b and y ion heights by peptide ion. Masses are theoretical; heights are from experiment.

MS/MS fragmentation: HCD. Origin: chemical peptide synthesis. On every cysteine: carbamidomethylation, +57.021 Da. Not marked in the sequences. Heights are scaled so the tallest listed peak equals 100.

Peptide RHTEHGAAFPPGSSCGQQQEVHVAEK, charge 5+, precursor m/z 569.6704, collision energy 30
147.113	14 = y1
195.111	1 = y5^3+
276.155	11 = y2
347.193	14 = y3
359.673	7 = b6^2+
395.191	21 = b7^2+
420.207	2 = b12^3+
430.710	77 = b8^2+
446.261	6 = y4
471.558	3 = y12^3+
504.244	100 = b9^2+
524.258	3 = b4
534.278	2 = y9^2+
552.770	9 = b10^2+
583.320	10 = y5
598.307	2 = y10^2+
626.818	11 = y11^2+
629.807	11 = b12^2+
662.311	2 = y18^3+
673.323	2 = b13^2+
706.833	12 = y12^2+
750.349	6 = y13^2+
811.431	6 = y7
822.376	7 = y15^2+
860.412	7 = b8
870.902	21 = y16^2+
1007.481	22 = b9
1067.548	5 = y9
1252.628	2 = y11

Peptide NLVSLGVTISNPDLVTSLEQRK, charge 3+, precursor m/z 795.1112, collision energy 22
147.113	1 = y1
228.134	36 = b2
327.203	48 = b3
414.235	13 = b4
431.272	1 = y3
527.319	7 = b5
584.340	8 = b6
643.359	4 = y11^2+
683.409	8 = b7
700.381	14 = y12^2+
743.897	29 = y13^2+
760.431	3 = y6
784.456	4 = b8
800.439	19 = y14^2+
850.963	62 = y15^2+
861.479	2 = y7
897.540	2 = b9
900.497	22 = y16^2+
929.007	100 = y17^2+
960.547	1 = y8
984.572	2 = b10
985.549	21 = y18^2+
1029.066	74 = y19^2+
1078.600	26 = y20^2+
1285.711	2 = y11

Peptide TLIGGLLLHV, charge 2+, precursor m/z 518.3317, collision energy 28
118.086	1 = y1
215.139	79 = b2
255.145	26 = y2
328.223	7 = b3
368.229	10 = y3
385.245	2 = b4
411.266	13 = y8^2+
442.266	1 = b5
459.792	1 = b9^2+
467.808	2 = y9^2+
481.313	7 = y4
555.350	1 = b6
594.397	3 = y5
651.419	16 = y6
668.434	1 = b7
708.440	88 = y7
821.524	100 = y8
934.608	1 = y9

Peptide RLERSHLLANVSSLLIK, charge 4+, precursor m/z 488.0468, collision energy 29
147.113	6 = y1
187.144	1 = y3^2+
243.686	1 = y4^2+
260.197	7 = y2
260.481	1 = b6^3+
270.192	1 = b2
287.202	1 = y5^2+
298.175	2 = b7^3+
330.718	2 = y6^2+
335.870	4 = b8^3+
359.549	6 = b9^3+
373.281	7 = y3
380.252	1 = y7^2+
390.217	8 = b6^2+
397.563	17 = b10^3+
399.235	1 = b3
430.586	3 = b11^3+
437.274	1 = y8^2+
446.759	18 = b7^2+
459.597	3 = b12^3+
486.365	6 = y4
488.607	1 = b13^3+
503.301	12 = b8^2+
538.820	24 = b9^2+
573.397	20 = y5
595.841	100 = b10^2+
645.375	12 = b11^2+
660.429	31 = y6
688.891	1 = b12^2+
732.408	1 = b13^2+
759.497	3 = y7
788.950	1 = b14^2+
845.492	1 = b15^2+
873.540	1 = y8
944.578	1 = y9